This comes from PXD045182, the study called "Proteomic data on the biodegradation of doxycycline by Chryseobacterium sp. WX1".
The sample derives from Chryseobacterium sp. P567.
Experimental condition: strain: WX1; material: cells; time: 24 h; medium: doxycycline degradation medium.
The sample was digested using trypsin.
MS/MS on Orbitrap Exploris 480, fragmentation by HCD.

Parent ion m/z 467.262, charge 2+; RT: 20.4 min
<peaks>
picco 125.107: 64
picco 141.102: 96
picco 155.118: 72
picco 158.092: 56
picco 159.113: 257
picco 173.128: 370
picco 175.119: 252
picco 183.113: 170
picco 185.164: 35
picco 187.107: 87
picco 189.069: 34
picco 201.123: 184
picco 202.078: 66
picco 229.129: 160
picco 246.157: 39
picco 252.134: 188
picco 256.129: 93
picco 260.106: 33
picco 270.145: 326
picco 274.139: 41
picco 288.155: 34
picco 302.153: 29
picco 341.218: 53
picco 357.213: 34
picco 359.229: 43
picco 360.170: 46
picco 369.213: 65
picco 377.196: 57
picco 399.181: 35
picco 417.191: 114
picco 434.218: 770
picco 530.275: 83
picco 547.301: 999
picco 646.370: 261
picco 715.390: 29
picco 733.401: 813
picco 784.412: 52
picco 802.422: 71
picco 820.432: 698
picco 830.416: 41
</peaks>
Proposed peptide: LSSVIGMAR (confidence 0.99)
Explained intensity: 89%; Cleavages seen: 8 of 8; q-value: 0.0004; Neutral mass: 932.509 Da; Stretches of unproven order: none
Peaks accounted for: 175.12 -> y(1), 246.16 -> y(2), 377.20 -> y(3), 434.22 -> y(4), 547.30 -> y(5), 646.37 -> y(6), 733.40 -> y(7), 820.43 -> y(8), 201.12 -> b(2), 288.16 -> b(3), 158.09 -> y(1)-17, 229.13 -> y(2)-17, 360.17 -> y(3)-17, 417.19 -> y(4)-17, 530.28 -> y(5)-17, 715.39 -> y(7)-18, 802.42 -> y(8)-18, 183.11 -> b(2)-18, 270.15 -> b(3)-18, 369.21 -> b(4)-18, 173.13 -> a(2), 159.11 -> int. SV-28, 187.11 -> int. SV, 189.07 -> int. GM, 256.13 -> int. SSV-18, 260.11 -> int. GMA, 274.14 -> int. SSV, 302.15 -> int. IGM, 357.21 -> int. SVIG